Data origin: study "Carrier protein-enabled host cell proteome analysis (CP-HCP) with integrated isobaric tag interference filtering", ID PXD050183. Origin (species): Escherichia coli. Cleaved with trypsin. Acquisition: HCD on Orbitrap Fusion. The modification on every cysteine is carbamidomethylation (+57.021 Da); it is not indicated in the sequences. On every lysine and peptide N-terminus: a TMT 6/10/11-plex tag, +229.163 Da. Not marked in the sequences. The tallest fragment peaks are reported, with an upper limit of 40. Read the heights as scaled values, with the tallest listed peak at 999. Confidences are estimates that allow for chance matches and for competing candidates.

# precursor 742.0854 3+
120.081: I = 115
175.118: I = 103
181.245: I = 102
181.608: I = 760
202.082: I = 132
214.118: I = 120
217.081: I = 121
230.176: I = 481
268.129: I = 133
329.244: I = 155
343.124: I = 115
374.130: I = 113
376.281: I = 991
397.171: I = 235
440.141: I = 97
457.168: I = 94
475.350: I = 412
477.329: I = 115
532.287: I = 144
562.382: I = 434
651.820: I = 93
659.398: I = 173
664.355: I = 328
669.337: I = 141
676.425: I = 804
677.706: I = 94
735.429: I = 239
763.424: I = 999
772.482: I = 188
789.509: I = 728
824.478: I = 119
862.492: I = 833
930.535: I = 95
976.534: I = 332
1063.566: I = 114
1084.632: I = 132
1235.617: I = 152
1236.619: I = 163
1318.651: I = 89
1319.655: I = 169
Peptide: VYS[Formyl]GVVNSGDTVLNSVK
Assignment confidence: good
Mods: formylation on S3 | Formula: C92[13C]8H164N22[15N]2O32 | Calculated monoisotopic mass: 2223.2153 Da | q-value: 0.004
Matched peaks:
internal NS 202.082
internal VN 214.118
internal DT 217.081
b(1) 329.244
y(1) 376.281
y(2) 475.350
y(3) 562.382
y(4)-NH3 659.398
b(4) 664.355
y(4) 676.425
a(5) 735.429
b(5) 763.424
y(5)-NH3 772.482
y(5) 789.509
b(6) 862.492
b(7) 976.534
b(8) 1063.566
b(10) 1235.617
b(10) iso1 1236.619
b(11)-H2O 1318.651
b(11)-NH3 1319.655